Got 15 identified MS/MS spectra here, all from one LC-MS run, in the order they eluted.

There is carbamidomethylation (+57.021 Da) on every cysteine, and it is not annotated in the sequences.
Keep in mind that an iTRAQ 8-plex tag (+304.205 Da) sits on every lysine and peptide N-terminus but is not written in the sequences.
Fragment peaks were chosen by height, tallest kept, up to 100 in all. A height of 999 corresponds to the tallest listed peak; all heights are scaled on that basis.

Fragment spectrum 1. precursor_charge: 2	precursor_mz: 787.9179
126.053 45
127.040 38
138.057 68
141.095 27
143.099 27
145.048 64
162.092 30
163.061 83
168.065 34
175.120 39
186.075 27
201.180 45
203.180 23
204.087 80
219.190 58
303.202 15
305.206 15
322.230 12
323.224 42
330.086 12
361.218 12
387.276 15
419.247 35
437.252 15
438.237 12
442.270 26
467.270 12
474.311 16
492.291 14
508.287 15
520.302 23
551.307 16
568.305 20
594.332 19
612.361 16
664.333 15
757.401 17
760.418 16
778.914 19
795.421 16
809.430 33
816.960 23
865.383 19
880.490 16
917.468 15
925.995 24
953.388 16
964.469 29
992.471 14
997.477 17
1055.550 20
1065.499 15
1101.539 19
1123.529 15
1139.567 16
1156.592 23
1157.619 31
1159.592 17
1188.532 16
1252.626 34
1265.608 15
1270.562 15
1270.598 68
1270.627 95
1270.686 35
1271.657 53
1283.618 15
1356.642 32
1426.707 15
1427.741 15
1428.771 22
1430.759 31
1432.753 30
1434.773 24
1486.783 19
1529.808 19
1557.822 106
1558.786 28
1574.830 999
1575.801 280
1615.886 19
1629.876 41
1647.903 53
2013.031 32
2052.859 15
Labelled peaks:
  175.120 y1
  387.276 y3
  474.311 y4
  520.302 b2
  594.332 y5-NH3
  778.914 prec-H2O^2
  964.469 b6
  1055.550 y9
  1101.539 b7
  1139.567 y10-NH3
  1156.592 y10
Interpretation: NTCANVHSIVR (confidence 90%)
Share of listed intensity explained: 7%

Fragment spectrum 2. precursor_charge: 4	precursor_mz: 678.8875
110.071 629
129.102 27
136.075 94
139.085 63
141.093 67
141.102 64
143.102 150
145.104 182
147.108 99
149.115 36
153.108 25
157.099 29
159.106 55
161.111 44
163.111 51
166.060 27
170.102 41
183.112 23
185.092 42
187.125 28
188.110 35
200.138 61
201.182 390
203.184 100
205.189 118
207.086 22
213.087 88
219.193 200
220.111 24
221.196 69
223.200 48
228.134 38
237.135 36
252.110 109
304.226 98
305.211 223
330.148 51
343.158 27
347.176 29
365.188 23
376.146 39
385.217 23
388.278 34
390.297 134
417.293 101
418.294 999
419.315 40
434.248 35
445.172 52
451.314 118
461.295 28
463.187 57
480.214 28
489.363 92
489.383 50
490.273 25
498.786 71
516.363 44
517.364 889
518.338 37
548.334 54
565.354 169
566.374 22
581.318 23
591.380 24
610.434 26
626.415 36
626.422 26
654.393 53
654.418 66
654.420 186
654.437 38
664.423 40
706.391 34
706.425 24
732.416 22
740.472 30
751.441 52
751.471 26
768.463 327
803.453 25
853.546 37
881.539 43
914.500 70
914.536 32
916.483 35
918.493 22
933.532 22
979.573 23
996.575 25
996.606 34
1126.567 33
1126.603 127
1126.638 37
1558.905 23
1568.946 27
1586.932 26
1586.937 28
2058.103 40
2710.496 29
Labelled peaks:
  110.071 imm. H
  136.075 imm. Y
  185.092 internal PD-CO
  200.138 internal NI-CO
  213.087 internal PD
  228.134 internal NI
  237.135 internal VH
  252.110 internal HN
  305.211 whole tag
  343.158 internal NID
  365.188 internal HNI
  376.146 internal PDY
  390.297 a1
  418.294 b1
  451.314 y1
  480.214 internal HNID
  489.363 a2
  490.273 b6-NH3^2
  498.786 b6^2
  517.364 b2
  548.334 y2-NH3
  565.354 y2
  626.422 a3
  654.420 b3
  664.423 y3
  732.416 internal SKPD
  740.472 a4
  751.441 b4-NH3
  751.471 y4
  768.463 b4
  853.546 a5
  881.539 b5
  914.536 y5
  916.483 y11^2
  996.575 b6
  1126.603 y7
  1558.905 y8
  1568.946 b9-H2O
  1586.937 b9
Interpretation: LVHNIDASKPDYSVNK (confidence 99%)
Share of listed intensity explained: 60%

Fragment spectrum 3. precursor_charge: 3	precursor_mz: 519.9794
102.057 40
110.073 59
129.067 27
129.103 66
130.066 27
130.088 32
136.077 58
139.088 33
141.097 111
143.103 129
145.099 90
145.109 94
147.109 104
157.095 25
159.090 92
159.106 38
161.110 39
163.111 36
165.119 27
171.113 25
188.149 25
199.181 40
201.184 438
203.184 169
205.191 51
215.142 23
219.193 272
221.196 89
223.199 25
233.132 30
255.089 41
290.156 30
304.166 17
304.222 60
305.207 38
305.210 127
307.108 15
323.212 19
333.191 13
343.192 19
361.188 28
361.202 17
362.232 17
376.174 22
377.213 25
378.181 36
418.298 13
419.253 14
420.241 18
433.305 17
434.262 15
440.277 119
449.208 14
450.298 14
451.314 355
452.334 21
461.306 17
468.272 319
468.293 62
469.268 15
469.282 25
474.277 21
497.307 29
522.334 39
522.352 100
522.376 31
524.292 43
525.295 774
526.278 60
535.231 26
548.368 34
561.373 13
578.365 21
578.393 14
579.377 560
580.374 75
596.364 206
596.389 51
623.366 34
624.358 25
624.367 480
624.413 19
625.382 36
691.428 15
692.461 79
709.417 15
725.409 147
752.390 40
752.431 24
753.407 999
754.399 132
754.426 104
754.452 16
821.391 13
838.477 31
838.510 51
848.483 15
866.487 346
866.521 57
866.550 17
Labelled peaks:
  129.067 internal GA
  129.103 internal GV-CO
  136.077 imm. Y
  157.095 internal GV
  171.113 internal IG
  305.210 whole tag
  433.305 y1-H2O
  440.277 a1
  451.314 y1
  468.272 b1
  497.307 a2
  522.352 y2
  525.295 b2
  579.377 y3
  596.364 a3
  624.367 b3
  692.461 y4
  725.409 a4
  753.407 b4
  848.483 b5-H2O
  866.487 b5
Interpretation: YGVELIGAK (confidence 99%)
Share of listed intensity explained: 56%

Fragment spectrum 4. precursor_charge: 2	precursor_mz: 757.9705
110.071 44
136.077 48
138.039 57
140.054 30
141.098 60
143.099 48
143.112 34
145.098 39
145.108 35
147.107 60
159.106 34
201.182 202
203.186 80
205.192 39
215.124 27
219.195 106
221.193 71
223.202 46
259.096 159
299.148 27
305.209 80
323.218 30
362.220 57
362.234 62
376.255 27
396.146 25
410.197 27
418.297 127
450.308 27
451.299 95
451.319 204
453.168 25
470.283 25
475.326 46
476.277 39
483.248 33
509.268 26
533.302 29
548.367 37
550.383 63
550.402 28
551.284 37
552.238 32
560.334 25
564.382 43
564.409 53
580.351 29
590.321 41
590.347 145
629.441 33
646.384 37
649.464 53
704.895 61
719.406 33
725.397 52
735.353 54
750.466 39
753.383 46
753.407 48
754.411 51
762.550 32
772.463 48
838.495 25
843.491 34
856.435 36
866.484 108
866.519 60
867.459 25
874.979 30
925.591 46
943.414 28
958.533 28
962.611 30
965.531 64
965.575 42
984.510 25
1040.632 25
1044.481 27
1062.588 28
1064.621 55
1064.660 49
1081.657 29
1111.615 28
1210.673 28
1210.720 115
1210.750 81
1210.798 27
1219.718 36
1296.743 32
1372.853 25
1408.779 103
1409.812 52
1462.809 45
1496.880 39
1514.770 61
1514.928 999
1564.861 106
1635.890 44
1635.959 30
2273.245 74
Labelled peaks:
  136.077 imm. Y
  362.234 b1
  451.319 y1
  475.326 b2
  550.383 y2
  590.347 b3
  649.464 y3
  753.407 b4
  762.550 y4
  838.495 a5
  866.484 b5
  925.591 y5
  965.575 b6
  1040.632 y6
  1064.621 b7
Interpretation: GLDYIVVK (confidence 99%)
Share of listed intensity explained: 16%

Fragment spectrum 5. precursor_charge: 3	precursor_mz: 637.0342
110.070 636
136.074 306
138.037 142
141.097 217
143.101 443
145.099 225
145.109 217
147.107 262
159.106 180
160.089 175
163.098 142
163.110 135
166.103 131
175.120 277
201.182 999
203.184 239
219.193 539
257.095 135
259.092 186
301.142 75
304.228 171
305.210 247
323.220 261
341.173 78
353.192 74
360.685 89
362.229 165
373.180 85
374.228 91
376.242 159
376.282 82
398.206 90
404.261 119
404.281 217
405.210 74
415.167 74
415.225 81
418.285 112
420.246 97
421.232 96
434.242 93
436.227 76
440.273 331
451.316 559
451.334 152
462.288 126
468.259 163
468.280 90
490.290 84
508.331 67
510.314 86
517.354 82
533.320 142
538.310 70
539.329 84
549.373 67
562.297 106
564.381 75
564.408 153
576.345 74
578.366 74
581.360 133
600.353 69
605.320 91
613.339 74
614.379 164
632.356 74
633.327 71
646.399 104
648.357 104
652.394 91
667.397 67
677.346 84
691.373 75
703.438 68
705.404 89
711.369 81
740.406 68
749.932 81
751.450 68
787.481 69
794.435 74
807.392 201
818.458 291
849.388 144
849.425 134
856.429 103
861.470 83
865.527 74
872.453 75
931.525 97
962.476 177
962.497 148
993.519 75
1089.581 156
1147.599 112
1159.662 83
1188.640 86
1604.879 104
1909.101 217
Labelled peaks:
  110.070 imm. H
  136.074 imm. Y
  305.210 whole tag
  376.282 a1
  404.281 b1
  451.316 y1
  614.379 y2
  632.356 y8^2
  646.399 b3
  648.357 b9^2
  703.438 b4
  751.450 y3
  818.458 b5
  931.525 b6
  1909.101 prec
Interpretation: VLEGDLLNHYK (confidence 98%)
Share of listed intensity explained: 22%

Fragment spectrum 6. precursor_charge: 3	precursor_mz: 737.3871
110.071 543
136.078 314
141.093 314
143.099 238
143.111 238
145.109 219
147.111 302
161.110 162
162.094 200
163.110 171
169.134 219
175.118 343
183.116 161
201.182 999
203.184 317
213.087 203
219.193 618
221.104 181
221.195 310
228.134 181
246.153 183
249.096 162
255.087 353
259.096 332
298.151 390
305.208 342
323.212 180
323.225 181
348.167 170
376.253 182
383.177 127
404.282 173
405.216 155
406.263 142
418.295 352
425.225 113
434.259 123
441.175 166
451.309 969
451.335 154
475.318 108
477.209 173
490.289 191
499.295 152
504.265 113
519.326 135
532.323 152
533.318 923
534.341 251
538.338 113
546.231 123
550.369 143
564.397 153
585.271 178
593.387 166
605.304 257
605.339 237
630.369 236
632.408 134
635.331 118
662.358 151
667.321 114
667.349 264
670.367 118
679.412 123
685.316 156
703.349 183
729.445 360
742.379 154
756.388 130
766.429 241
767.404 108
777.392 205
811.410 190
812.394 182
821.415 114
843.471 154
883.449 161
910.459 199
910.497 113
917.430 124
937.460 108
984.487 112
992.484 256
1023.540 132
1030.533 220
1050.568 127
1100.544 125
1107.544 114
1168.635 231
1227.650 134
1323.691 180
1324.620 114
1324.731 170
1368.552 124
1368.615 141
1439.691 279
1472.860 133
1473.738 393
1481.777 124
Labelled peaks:
  110.071 imm. H
  136.078 imm. Y
  175.118 y1
  405.216 y3
  418.295 b1
  533.318 b2
  630.369 b3
  667.349 y5
  729.445 b4
  992.484 y8
  1368.615 y12
Interpretation: IDPVLGGFDSTHYVTER (confidence 99%)
Share of listed intensity explained: 18%

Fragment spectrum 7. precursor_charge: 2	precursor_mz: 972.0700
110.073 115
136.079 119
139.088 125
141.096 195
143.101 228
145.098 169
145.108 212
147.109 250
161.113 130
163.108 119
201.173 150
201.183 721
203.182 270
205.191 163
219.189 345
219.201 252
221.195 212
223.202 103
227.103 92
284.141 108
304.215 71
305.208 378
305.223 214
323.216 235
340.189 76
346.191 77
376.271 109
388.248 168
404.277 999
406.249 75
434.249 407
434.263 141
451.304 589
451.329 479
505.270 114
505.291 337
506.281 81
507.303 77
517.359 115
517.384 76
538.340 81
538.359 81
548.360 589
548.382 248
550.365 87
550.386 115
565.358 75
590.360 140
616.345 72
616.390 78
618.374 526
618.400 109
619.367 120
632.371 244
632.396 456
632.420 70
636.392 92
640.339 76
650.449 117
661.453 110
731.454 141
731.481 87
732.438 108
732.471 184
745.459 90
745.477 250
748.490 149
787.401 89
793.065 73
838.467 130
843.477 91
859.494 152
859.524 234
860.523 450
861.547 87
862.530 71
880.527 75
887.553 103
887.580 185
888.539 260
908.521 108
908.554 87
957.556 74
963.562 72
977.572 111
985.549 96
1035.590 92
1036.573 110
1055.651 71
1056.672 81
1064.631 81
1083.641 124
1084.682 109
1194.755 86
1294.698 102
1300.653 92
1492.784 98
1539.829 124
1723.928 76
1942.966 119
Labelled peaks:
  404.277 b1
  517.359 b2
  550.386 y2
  632.396 b3
  632.420 y3-NH3
  745.477 b4
  861.547 y5
  908.554 b5
  963.562 prec-NH3^2
  977.572 b6-H2O
  1035.590 y7
  1294.698 b9
  1539.829 y11
Interpretation: VIDLYSSPDVVK (confidence 99%)
Share of listed intensity explained: 15%

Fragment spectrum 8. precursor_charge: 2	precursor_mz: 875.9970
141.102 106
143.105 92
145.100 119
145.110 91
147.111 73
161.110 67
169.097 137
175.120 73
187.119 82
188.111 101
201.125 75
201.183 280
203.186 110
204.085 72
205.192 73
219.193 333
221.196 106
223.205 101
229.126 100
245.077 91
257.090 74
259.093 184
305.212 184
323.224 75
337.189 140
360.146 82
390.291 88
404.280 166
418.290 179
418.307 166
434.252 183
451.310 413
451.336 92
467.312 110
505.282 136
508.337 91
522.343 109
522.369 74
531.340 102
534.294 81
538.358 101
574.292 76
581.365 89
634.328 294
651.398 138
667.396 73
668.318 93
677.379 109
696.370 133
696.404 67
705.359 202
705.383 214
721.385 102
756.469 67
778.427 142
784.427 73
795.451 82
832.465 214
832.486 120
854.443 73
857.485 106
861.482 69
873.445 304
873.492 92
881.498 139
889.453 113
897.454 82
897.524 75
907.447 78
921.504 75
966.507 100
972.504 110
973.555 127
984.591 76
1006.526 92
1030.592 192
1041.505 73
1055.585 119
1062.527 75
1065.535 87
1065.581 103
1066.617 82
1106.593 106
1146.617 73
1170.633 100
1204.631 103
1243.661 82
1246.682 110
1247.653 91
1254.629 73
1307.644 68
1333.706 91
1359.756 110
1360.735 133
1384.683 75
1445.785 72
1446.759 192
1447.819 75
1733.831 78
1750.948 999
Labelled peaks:
  305.212 whole tag
  390.291 a1
  418.290 b1
  451.310 y1
  508.337 y2
  581.365 b2
  696.370 b3
  854.443 b5
  897.524 y5
  1055.585 y7
  1170.633 y8
  1243.661 b8
  1333.706 y9
Interpretation: LYDASLFEGK (confidence 90%)
Share of listed intensity explained: 14%

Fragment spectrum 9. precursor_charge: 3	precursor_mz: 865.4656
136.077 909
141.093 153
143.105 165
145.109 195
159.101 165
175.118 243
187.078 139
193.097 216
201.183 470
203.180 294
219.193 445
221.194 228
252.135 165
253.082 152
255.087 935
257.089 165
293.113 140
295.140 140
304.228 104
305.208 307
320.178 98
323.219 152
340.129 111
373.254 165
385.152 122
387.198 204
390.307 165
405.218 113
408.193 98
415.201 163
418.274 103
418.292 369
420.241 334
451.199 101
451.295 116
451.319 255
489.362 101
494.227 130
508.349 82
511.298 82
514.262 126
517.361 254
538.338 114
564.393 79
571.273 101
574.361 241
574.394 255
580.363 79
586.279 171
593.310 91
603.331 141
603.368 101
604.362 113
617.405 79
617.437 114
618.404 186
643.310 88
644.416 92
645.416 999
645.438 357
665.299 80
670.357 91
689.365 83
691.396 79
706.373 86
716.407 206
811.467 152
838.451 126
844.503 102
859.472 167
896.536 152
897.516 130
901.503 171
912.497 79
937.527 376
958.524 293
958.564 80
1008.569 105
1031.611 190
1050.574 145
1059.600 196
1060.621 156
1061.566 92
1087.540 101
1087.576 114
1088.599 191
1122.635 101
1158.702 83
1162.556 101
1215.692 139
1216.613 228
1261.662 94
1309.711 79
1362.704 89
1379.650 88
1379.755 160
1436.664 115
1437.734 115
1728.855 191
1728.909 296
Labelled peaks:
  136.077 imm. Y
  175.118 y1
  305.208 whole tag
  373.254 y3
  390.307 a1
  418.292 b1
  489.362 a2
  514.262 internal PPGYV
  517.361 b2
  574.394 b3
  603.331 y5
  645.416 b4
  844.503 y7
  859.472 prec-H2O^3
  896.536 b7
  901.503 y8
  958.524 y9
  1031.611 a8
  1059.600 b8
  1087.576 y10
  1158.702 b9
  1215.692 b10
  1216.613 y11
  1379.650 y12
  1436.664 y13
Interpretation: LVGAPPGYVGYEEGGQLTEVVR (confidence 99%)
Share of listed intensity explained: 33%

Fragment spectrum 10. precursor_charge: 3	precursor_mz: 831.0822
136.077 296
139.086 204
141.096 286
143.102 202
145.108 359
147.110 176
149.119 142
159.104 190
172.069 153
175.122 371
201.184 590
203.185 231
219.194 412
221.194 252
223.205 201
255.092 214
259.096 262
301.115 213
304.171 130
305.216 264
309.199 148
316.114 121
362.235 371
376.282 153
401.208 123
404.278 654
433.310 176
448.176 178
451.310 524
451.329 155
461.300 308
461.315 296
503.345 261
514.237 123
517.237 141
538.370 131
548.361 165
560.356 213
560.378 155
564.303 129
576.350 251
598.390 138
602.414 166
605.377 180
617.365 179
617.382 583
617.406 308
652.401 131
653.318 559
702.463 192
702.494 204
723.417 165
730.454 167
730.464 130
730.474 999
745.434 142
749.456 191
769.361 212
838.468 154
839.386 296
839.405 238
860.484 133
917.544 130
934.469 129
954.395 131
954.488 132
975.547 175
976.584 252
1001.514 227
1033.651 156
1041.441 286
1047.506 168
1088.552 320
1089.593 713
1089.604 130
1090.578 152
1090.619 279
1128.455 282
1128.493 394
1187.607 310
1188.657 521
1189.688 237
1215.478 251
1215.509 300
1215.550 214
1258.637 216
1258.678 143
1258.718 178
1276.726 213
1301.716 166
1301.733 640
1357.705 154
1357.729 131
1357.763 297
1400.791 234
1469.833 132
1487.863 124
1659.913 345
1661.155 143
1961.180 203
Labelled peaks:
  136.077 imm. Y
  175.122 y1
  301.115 internal GNE
  362.235 b1
  433.310 a2
  461.300 b2
  560.378 b3
  617.382 b4
  653.318 y5
  730.474 b5
  839.386 y7
  1033.651 b8
  1041.441 y9
  1128.493 y10
  1215.509 y11
  1258.718 b10-H2O
  1276.726 b10
Interpretation: GVVGLVFGNESSSDADSYVER (confidence 99%)
Share of listed intensity explained: 24%

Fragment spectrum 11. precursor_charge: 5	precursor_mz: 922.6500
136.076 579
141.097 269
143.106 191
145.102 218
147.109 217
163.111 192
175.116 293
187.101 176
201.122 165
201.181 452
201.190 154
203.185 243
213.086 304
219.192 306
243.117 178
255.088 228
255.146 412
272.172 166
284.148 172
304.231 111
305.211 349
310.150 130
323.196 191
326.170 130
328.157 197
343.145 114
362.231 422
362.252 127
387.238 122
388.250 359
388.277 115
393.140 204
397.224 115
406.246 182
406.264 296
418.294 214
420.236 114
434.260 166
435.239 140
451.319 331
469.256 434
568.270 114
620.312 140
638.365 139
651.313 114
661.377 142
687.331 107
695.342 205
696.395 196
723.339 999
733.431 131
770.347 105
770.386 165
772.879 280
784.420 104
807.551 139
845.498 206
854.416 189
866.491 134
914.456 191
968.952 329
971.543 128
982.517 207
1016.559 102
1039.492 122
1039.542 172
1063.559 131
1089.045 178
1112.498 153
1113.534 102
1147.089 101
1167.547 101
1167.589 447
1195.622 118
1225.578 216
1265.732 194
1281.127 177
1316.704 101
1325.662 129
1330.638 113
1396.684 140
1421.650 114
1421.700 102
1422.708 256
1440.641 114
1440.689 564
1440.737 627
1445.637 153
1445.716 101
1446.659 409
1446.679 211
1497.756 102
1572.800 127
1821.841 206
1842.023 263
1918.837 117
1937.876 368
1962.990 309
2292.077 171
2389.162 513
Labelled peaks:
  136.076 imm. Y
  175.116 y1
  255.146 y2-NH3
  272.172 y2
  305.211 whole tag
  393.140 internal YND
  406.264 a1
  434.260 b1
  435.239 y3
  620.312 b3
  695.342 y5
  723.339 b9^2
  772.879 b10^2
  854.416 b11^2
  968.952 b13^2
  1089.045 y20^2
  1112.498 y10
  1167.589 b7
  1225.578 y11
  1330.638 b8
  1421.700 y13
  1446.679 b36^3
  1821.841 b12
  1962.990 y18
  2389.162 y22
Interpretation: EADRIYDYDVYNDLGNPDVDNSLARPVLGGSSEYPYPR (confidence 99%)
Share of listed intensity explained: 33%

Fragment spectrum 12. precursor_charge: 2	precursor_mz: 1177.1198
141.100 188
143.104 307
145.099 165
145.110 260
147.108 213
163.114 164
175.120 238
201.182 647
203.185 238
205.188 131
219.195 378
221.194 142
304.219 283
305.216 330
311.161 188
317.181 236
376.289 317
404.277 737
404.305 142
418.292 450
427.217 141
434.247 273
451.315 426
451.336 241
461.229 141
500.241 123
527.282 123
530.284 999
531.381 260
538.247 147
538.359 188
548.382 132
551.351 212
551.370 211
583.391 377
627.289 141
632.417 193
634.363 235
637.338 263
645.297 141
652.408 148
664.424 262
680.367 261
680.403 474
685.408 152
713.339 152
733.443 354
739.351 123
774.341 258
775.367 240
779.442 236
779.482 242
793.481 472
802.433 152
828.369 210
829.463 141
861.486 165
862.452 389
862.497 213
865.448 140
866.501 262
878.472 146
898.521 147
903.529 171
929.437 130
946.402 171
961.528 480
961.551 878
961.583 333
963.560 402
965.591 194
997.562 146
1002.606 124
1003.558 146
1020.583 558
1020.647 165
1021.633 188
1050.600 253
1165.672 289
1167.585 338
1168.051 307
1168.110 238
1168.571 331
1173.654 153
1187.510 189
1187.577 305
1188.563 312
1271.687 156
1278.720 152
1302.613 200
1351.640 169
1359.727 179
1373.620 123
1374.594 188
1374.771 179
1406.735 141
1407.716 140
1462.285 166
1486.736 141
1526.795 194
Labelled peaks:
  305.216 whole tag
  418.292 b1
  451.315 y1
  531.381 b2
  538.359 y2
  632.417 b3
  685.408 y3
  903.529 y5
  1002.606 y6
  1168.110 prec-H2O^2
  1351.640 b9
Interpretation: ILTNMDDDEVFAFSK (confidence 90%)
Share of listed intensity explained: 11%

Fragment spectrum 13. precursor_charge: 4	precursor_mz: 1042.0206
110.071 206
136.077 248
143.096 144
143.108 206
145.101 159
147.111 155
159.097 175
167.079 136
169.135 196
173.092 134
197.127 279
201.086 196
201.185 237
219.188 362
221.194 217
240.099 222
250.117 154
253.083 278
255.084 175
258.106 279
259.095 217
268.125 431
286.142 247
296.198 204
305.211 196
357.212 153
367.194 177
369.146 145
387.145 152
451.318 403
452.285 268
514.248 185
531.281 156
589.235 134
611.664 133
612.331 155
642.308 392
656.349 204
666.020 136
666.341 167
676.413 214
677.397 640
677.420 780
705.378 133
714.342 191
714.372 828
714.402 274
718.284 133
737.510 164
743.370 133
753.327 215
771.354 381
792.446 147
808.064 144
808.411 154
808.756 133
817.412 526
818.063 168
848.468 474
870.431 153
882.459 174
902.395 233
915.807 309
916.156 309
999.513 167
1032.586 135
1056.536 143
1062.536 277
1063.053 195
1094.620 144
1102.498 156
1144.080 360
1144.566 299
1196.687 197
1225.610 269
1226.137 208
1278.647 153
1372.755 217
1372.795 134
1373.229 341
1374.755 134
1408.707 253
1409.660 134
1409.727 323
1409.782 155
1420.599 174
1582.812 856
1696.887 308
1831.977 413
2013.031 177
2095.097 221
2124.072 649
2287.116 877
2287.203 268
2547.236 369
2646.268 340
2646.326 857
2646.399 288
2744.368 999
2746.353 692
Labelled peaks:
  110.071 imm. H
  136.077 imm. Y
  296.198 internal PVV
  305.211 whole tag
  514.248 internal PSTVE
  611.664 b11^3
  642.308 internal PSTVEQ
  656.349 b6^2
  666.020 b12^3
  737.510 b1
  817.412 b15^3
  848.468 b10^2
  915.807 b18^3
  1062.536 b13^2
  1144.080 b14^2
  1196.687 b5
  1225.610 b15^2
  1373.229 b18^2
  1420.599 y14
  1582.812 b9
  2124.072 b13
  2287.203 b14
  2547.236 b16
  2646.326 b17
Interpretation: KWTGDDVGDLHYQYYPVVPSTVEQEMAEATGA (confidence 90%)
Share of listed intensity explained: 29%

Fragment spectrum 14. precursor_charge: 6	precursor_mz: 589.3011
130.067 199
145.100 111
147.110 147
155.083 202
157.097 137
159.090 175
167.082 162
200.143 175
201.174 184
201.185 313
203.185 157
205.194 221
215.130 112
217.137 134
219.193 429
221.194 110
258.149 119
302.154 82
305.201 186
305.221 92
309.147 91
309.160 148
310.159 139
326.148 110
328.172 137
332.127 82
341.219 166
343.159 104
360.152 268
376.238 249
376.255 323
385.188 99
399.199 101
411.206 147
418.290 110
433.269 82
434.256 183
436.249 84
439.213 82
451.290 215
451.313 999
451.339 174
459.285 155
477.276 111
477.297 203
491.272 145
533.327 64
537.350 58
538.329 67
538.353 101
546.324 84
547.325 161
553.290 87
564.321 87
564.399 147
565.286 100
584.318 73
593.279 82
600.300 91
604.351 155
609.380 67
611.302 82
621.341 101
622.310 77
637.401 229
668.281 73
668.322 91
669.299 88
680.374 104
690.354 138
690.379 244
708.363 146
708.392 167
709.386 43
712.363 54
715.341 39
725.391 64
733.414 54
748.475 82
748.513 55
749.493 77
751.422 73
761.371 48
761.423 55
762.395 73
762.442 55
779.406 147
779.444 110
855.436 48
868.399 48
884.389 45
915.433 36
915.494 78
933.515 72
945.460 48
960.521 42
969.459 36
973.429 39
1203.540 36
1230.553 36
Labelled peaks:
  343.159 internal LND
  360.152 internal PFD
  376.255 b1
  399.199 internal PGFP
  451.313 y1
  459.285 b2-H2O
  477.297 b2
  546.324 b3-H2O
  564.321 b3
  564.399 y2
  621.341 b4
  690.379 b5-H2O
  708.392 b5
  748.475 y4
  751.422 a6
  761.423 b6-H2O
  779.406 b6
  915.494 b8-H2O
  960.521 y6-NH3
Interpretation: ATSGSAPGFPPNPFDFSAMSGLLNDPSIK (confidence 90%)
Share of listed intensity explained: 27%

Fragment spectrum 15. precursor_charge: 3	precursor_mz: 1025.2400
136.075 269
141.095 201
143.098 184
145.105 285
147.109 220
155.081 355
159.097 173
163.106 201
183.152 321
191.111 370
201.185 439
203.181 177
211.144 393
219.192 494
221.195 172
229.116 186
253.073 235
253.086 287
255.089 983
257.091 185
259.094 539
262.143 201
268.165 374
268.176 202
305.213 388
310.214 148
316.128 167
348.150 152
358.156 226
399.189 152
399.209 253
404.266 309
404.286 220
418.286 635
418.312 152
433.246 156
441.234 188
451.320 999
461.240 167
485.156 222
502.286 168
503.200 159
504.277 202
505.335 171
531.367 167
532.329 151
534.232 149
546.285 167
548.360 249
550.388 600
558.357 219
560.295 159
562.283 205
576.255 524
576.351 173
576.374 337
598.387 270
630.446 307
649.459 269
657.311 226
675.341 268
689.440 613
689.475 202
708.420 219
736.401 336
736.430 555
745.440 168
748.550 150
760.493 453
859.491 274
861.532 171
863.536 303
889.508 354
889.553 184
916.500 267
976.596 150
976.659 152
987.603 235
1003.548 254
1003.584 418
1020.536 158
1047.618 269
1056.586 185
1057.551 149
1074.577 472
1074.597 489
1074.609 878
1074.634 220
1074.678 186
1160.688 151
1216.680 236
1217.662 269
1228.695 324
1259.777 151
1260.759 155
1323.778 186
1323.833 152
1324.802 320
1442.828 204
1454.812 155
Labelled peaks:
  136.075 imm. Y
  268.165 internal PGL
  305.213 whole tag
  399.209 internal PGLM
  451.320 y1
  461.240 internal PSYI
  505.335 b2
  550.388 y2
  558.357 b3-H2O
  576.374 b3
  649.459 y3
  675.341 internal PSYIDV
  689.440 b4
  760.493 b5
  863.536 y5
  1003.584 b7
  1056.586 b8-H2O
  1074.609 b8
  1228.695 b10
  1323.778 y9
  1454.812 y10
Interpretation: LSAIAENAPGLMFMPSYIDVVVK (confidence 99%)
Share of listed intensity explained: 28%

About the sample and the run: Taxon: Arachis hypogaea. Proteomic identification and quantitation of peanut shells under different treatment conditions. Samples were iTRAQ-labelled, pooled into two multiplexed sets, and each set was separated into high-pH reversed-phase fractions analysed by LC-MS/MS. Sample details: run type: fraction series; material: shell; extract: high-pH reversed-phase peptide fraction; itraq channels: mixed treatment conditions. Peptides were produced with trypsin as the protease. The data come from TripleTOF 5600.